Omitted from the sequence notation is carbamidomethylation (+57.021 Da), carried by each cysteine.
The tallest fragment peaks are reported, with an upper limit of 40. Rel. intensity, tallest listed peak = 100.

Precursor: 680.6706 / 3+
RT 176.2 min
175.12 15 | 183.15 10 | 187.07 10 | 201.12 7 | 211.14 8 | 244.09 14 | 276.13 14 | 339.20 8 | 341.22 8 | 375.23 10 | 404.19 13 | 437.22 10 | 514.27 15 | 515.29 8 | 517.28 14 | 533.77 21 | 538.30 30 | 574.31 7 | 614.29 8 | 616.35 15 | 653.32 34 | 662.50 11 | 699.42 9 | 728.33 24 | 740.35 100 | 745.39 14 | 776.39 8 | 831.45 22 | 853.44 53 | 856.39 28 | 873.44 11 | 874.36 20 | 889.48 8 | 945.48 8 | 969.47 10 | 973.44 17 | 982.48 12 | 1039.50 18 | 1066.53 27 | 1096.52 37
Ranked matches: {"FQQLVEAGAGGELSDYSLR": "99%"}
Modified residues: none; Monoisotopic mass: 2038.9960 Da; Precursor mass error: -2.9 ppm; Cleavages seen: 15 of 18; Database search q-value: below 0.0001; Order not fixed by the main ion series: F1-Q2, A7-G8, S17-L18
Annotation: 175.12 -> y(1) +R, 375.23 -> y(3) +SL, 538.30 -> y(4) +Y, 653.32 -> y(5) +D, 740.35 -> y(6) +S, 853.44 -> y(7) +L, 982.48 -> y(8) +E, 1039.50 -> y(9) +G, 1096.52 -> y(10) +G, 276.13 -> b(2) +FQ, 404.19 -> b(3) +Q, 517.28 -> b(4) +L, 616.35 -> b(5) +V, 745.39 -> b(6) +E, 873.44 -> b(8) +AG, 187.07 -> int GE, 201.12 -> int LS, 244.09 -> int GGE, 341.22 -> int QLV

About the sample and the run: Conditions of this sample: organism: Synechococcus; treatment: cyanophage infection. Proteolysis was carried out with trypsin. Mass spectrometer: Q Exactive. Fragmentation method: HCD.